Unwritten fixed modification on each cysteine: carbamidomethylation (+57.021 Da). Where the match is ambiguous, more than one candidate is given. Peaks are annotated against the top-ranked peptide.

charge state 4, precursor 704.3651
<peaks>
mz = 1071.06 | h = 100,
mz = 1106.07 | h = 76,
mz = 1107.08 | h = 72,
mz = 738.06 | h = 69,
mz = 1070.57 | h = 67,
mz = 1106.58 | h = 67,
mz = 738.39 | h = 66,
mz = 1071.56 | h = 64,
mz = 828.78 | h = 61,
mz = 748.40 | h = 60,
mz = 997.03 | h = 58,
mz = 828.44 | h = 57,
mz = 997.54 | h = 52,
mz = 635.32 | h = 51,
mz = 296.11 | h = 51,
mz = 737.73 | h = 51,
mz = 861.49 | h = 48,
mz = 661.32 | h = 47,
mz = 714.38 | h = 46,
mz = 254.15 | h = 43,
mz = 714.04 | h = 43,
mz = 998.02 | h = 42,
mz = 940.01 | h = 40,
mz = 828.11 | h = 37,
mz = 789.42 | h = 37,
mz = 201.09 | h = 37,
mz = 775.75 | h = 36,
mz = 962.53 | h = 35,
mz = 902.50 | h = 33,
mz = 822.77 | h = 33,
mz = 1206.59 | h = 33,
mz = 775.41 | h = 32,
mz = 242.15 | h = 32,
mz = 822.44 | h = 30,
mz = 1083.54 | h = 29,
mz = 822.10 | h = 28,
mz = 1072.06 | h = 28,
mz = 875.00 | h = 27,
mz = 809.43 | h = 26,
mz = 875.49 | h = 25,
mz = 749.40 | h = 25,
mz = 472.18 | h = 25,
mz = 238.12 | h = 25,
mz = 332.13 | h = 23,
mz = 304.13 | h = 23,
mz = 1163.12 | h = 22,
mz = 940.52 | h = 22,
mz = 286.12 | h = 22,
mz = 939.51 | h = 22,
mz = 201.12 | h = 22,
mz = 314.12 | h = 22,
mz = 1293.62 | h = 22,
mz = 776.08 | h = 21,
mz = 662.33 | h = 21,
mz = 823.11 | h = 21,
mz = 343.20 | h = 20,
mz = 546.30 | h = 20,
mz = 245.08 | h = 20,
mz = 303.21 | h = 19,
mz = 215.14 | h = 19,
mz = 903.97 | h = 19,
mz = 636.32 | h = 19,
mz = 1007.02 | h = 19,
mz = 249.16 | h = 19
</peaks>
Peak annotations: no ion series assigned
Top hit: no reliable match

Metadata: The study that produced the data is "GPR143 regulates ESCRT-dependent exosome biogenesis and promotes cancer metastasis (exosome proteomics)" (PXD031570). The sample under study is from Homo sapiens. Conditions of this sample: strain: MCF7; material: exosomes. These spectra were measured on Q Exactive. Fragments were measured at unit resolution, so match them within 0.5 m/z.